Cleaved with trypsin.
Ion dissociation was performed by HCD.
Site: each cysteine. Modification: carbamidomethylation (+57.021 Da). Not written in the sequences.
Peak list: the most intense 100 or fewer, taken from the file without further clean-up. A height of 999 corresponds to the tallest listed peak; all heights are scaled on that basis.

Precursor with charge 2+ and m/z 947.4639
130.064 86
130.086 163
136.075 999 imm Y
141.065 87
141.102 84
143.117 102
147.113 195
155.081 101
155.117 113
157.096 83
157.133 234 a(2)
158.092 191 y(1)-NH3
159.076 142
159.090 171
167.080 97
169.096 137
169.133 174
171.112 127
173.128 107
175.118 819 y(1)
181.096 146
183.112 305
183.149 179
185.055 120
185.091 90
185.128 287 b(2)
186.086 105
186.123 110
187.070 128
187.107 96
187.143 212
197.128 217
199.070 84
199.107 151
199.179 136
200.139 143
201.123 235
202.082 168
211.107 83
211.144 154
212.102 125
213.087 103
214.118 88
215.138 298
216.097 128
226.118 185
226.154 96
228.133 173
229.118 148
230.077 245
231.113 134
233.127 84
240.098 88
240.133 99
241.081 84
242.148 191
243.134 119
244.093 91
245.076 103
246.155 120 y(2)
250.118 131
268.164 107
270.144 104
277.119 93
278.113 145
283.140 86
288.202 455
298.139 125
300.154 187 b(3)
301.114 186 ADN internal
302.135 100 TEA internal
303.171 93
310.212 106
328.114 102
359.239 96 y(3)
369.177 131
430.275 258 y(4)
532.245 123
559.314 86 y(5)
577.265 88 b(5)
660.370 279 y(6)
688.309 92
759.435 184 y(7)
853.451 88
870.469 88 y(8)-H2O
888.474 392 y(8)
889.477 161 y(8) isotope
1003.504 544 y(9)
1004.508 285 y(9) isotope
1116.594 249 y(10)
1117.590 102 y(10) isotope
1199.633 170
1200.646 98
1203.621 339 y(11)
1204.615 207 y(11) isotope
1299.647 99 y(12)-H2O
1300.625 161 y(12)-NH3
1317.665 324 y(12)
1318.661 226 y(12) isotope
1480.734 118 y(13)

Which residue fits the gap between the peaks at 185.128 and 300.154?
gap=115.026; residue=aspartate (D); residue mass=115.027

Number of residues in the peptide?
17 residues in total.

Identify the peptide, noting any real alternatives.
IADNYNSIDEVTEALAR (99%)

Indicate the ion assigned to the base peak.
m/z 136.075 corresponds to imm Y, i.e. the immonium ion of tyrosine.